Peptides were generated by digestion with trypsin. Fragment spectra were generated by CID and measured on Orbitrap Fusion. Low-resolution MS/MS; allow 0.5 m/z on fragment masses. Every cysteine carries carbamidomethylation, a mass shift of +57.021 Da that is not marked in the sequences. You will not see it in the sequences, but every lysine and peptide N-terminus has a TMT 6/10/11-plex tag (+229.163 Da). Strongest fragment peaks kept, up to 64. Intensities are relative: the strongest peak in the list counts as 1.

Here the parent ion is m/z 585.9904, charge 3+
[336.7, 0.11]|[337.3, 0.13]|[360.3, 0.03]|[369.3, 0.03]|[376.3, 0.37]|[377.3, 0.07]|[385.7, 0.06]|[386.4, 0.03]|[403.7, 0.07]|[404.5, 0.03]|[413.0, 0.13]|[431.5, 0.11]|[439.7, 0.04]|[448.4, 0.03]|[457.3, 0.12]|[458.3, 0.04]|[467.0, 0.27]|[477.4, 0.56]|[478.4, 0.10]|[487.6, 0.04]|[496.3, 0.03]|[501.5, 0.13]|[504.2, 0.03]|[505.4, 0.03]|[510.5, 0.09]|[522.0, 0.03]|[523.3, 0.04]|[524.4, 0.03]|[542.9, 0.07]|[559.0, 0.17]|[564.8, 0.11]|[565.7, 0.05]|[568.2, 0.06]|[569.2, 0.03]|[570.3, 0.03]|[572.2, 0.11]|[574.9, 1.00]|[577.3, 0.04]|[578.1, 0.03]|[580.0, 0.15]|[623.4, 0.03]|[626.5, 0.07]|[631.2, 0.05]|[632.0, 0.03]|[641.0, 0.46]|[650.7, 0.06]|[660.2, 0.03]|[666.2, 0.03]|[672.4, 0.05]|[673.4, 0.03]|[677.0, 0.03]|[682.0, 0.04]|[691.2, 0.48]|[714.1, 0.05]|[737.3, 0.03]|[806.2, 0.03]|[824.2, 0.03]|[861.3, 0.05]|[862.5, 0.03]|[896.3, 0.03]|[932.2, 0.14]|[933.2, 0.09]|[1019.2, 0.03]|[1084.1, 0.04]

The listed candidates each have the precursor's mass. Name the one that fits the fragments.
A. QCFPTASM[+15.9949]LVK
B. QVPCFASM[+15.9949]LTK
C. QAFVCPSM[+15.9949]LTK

QVPCFASM[+15.9949]LTK, option B. Matched b and y ions: 1 for A, 14 for B and 8 for C.

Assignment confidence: 99%
Assigned peaks:
376.3 y1
377.3 y1 13C
413.0 y5^2+
431.5 b5^2+
448.4 y6^2+
457.3 b2
458.3 b2 13C
467.0 b6^2+
477.4 y2
478.4 y2 13C
501.5 b7-18^2+
510.5 b7^2+
522.0 y7^2+
574.9 b8-18^2+
580.0 precursor-18^3+
691.2 b10^2+
737.3 y4